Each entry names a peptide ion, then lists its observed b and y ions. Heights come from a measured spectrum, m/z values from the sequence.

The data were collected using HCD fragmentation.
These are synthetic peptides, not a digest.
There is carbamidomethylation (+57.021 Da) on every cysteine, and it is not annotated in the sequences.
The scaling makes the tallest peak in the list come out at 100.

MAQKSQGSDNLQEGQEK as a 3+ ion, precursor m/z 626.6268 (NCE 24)
147.1128 6 y1+
203.0849 26 b2+
276.1554 9 y2+
331.1435 10 b3+
337.6682 2 b6++
359.6719 13 y6++
366.1789 2 b7++
404.2140 3 y3+
409.6949 4 b8++
416.2140 12 y7++
459.2384 4 b4+
461.2354 38 y4+
467.2084 17 b9++
473.2354 8 y8++
524.2299 48 b10++
530.7489 4 y9++
546.2704 3 b5+
574.2650 3 y10++
580.7719 69 b11++
590.2780 74 y5+
602.7756 5 y11++
644.8011 21 b12++
666.8049 3 y12++
674.3290 10 b6+
709.3224 14 b13++
710.3210 5 y13++
718.3366 100 y6+
731.3505 6 b7+
737.8332 3 b14++
774.3685 19 y14++
801.8625 4 b15++
818.3825 6 b8+
831.4207 19 y7+
838.3977 49 y15++
866.3838 6 b16++
873.9163 53 y16++
933.4095 11 b9+
945.4636 11 y8+
1047.4524 18 b10+
1060.4906 7 y9+
1147.5226 2 y10+
1160.5365 8 b11+
1204.5441 3 y11+

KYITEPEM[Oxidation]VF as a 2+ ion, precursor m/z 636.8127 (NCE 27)
166.0863 55 y1+
265.1547 38 y2+
292.1656 6 b2+
366.7000 2 b6++
405.2496 35 b3+
412.1901 13 y3+
431.2213 9 b7++
504.7390 35 b8++
506.2973 16 b4+
554.2732 4 b9++
635.3399 100 b5+
638.2854 59 y5+
732.3926 3 b6+
767.3280 3 y6+
861.4352 49 b7+
868.3757 3 y7+
981.4598 2 y8+
1008.4706 80 b8+
1107.5391 30 b9+

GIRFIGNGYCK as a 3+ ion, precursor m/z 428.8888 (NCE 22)
147.1128 8 y1+
171.1128 12 b2+
235.6070 3 y3++
237.6448 2 b4++
264.1178 11 y4++
294.1868 10 b5++
307.1435 33 y2+
321.1392 15 y5++
322.6976 8 b6++
327.2139 10 b3+
349.6500 3 y6++
379.7190 9 b7++
406.1920 2 y7++
408.2298 4 b8++
470.2068 26 y3+
474.2823 39 b4+
527.2283 100 y4+
557.7767 62 y9++
569.7767 5 b10++
587.3664 43 b5+
641.2712 48 y5+
644.3879 56 b6+
698.2927 83 y6+
758.4308 11 b7+
815.4523 4 b8+

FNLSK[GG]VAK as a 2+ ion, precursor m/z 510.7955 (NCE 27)
147.1128 14 y1+
218.1499 14 y2+
262.1186 92 b2+
317.2183 11 y3+
375.2027 11 b3+
380.2398 5 y6++
437.2613 8 y7++
462.2347 2 b4+
559.3562 18 y4+
646.3882 85 y5+
704.3726 2 b5+
759.4723 100 y6+
803.4410 5 b6+
873.5153 37 y7+

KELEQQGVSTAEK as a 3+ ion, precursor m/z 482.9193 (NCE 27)
147.1128 5 y1+
250.6394 1 b4++
258.1448 7 b2+
268.1397 6 y5++
276.1554 5 y2+
314.6687 15 b5++
317.6740 3 y6++
347.1925 12 y3+
371.2289 15 b3+
378.6980 7 b6++
407.2087 14 b7++
410.2140 2 y8++
448.2402 16 y4+
474.2433 1 y9++
500.2715 25 b4+
535.2722 100 y5+
628.3301 20 b5+
634.3406 20 y6+
691.3621 67 y7+
756.3887 4 b6+
813.4101 17 b7+
819.4207 7 y8+
912.4785 2 b8+

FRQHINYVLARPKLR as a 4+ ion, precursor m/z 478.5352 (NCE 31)
175.1190 12 y1+
228.1310 3 b5+++
285.1508 28 b4++
304.1768 3 b2+
341.6928 13 b5++
370.7481 5 y6++
398.7143 30 b6++
427.2902 28 y7++
432.2354 4 b3+
448.2821 3 y11+++
466.9300 5 b11+++
476.8244 34 y8++
480.2459 10 b7++
493.9684 2 y12+++
513.3508 7 y4+
529.7802 2 b8++
558.3560 44 y9++
569.2943 71 b4+
586.3222 2 b9++
588.6883 1 y14+++
615.3775 100 y10++
671.9195 10 y11++
682.3784 2 b5+
796.4213 1 b6+

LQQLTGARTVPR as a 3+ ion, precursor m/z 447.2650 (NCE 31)
175.1190 6 y1+
242.1499 11 b2+
272.1717 2 y2+
370.2085 2 b3+
371.2401 1 y3+
378.7274 6 y7++
429.2512 13 y8++
472.2878 1 y4+
485.7932 24 y9++
549.8226 100 y10++
613.8518 25 y11++

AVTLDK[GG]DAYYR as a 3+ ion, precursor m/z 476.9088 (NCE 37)
171.1128 38 b2+
175.1190 41 y1+
272.1605 5 b3+
338.1823 37 y2+
465.2274 6 y6++
501.2456 52 y3+
522.7409 3 y7++
572.2827 86 y4+
687.3097 100 y5+
929.4476 32 y6+
1044.4745 69 y7+
1157.5586 4 y8+

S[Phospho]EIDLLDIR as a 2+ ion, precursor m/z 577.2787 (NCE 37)
175.1190 21 y1+
288.2030 100 y2+
297.0482 4 b2+
403.2299 17 y3+
410.1323 5 b3+
516.3140 24 y4+
629.3981 31 y5+
744.4250 73 y6+
857.5091 23 y7+
986.5517 4 y8+

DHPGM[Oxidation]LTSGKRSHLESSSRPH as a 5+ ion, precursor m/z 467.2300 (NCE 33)
156.0768 65 y1+
224.1138 2 y6+++
253.0931 100 b2+
253.1295 12 y2+
277.6050 12 b5++
335.6670 6 y6++
384.6709 4 b7++
400.1883 3 y7++
407.1674 20 b4+
456.7303 6 y8++
474.2516 3 y12+++
493.2588 15 y13+++
496.2627 12 y4+
522.2695 71 y14+++
525.2598 3 y9++
554.2028 31 b5+
555.9520 42 y15+++
583.2947 14 y5+
593.6467 13 y16+++
661.6656 10 y18+++
667.2868 10 b6+
670.3267 44 y6+
739.3846 5 y13++
782.9006 11 y14++
799.3693 27 y7+
833.4244 4 y15++
889.9664 3 y16++
912.4534 5 y8+